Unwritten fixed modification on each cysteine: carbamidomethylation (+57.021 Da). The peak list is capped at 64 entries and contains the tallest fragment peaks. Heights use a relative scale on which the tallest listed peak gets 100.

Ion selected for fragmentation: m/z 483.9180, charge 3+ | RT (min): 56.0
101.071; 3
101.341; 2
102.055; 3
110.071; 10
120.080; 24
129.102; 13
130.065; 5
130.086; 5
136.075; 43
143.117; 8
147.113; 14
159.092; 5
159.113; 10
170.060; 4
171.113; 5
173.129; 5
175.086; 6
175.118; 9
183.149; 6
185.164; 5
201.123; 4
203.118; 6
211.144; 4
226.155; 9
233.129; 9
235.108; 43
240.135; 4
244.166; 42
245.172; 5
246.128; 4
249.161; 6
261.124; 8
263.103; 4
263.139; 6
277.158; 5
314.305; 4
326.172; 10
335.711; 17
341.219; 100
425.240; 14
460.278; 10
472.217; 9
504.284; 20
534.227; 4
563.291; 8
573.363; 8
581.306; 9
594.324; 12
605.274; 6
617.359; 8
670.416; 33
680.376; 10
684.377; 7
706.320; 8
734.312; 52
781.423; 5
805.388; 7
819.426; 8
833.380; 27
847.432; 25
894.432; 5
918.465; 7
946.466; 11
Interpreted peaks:
mz,ion
147.113,y1 +K
244.166,y2 +P
341.219,y3 +P
171.113,y3++
504.284,y4 +Y
617.359,y5 +L
594.324,y10++
263.103,b2 +DF
534.227,b4 +DR
605.274,b5 +A
734.312,b6 +E
833.380,b7 +V
946.466,b8 +L
129.102,y1-H2O
130.086,y1-NH3
226.155,y2-H2O
235.108,a2
706.320,a6
805.388,a7
918.465,a8
233.129,internal YP-CO
261.124,internal YP
472.217,internal DRAE
102.055,Imm-E
120.080,Imm-F
136.075,Imm-Y
Suggested sequence: DFDRAEVLYPPK
Probability correct: 99%
Mods: none | Backbone bonds with an ion: 9 of 11 | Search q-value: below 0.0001 | Source protein: N-acetylgalactosaminide beta-1,3-galactosyltransferase (TGME49_239752, S8FAQ9) | Protein positions: 280-291

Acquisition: Species: Toxoplasma gondii ME49. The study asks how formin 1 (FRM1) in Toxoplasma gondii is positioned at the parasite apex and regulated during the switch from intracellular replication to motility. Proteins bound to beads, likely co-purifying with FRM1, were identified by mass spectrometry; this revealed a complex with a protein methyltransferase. Recorded for this sample: strain: ME49; extract: in-gel tryptic digest. Digested with trypsin. Instrument for these spectra: Orbitrap Eclipse.